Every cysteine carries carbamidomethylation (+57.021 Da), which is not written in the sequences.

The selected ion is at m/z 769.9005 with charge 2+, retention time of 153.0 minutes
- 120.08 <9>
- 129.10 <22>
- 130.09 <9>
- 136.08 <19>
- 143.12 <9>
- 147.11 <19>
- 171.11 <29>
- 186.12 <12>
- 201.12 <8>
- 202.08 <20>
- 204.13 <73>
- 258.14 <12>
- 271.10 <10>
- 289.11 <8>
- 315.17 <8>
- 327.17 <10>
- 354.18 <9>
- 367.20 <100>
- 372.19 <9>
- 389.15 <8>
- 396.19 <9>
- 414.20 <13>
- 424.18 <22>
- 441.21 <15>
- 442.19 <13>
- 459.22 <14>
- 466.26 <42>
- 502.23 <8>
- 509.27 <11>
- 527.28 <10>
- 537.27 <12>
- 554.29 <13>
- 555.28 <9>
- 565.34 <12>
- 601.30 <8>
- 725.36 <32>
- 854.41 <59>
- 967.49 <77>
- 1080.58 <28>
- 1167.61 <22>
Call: LGSNSLLECVVYGK (0.99)
Modifications: only the fixed ones; Elemental formula: C67H111N17O22S; Mass error: +3.5 ppm; Matched intensity: 87%; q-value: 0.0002; Protein: Succinate dehydrogenase flavoprotein subunit (Osc7112_0753, K9VDK0); Location: 390-403; Precursor neutral mass: 1537.786 Da
Interpreted peaks: y1 at 147.11; y2 at 204.13; y3 at 367.20; y4 at 466.26; y5 at 565.34; y6 at 725.36; y7 at 854.41; y8 at 967.49; y9 at 1080.58; y10 at 1167.61; b2 at 171.11; b3 at 258.14; b4 at 372.19; b5 at 459.22; y1-H2O at 129.10; y1-NH3 at 130.09; y2-H2O at 186.12; b4-H2O at 354.18; b5-H2O at 441.21; b5-NH3 at 442.19; b6-H2O at 554.29; b6-NH3 at 555.28; a2 at 143.12; int. SL at 201.12; int. SN at 202.08; int. SNS-H2O at 271.10; int. SNS at 289.11; int. NSL at 315.17; int. ECV at 389.15; int. LECV at 502.23; Y immonium at 136.08

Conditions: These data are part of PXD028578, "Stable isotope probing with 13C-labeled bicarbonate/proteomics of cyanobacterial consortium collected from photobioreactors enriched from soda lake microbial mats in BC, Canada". The sample originates from Phormidium sp. OSCR. Recorded for this sample: material: cell pellet; treatment: 13C-bicarbonate (2% 13C); setting: stirred photobioreactor, 16:8 h light:dark. Digested with trypsin. MS instrument: Q Exactive | fragmentation: HCD.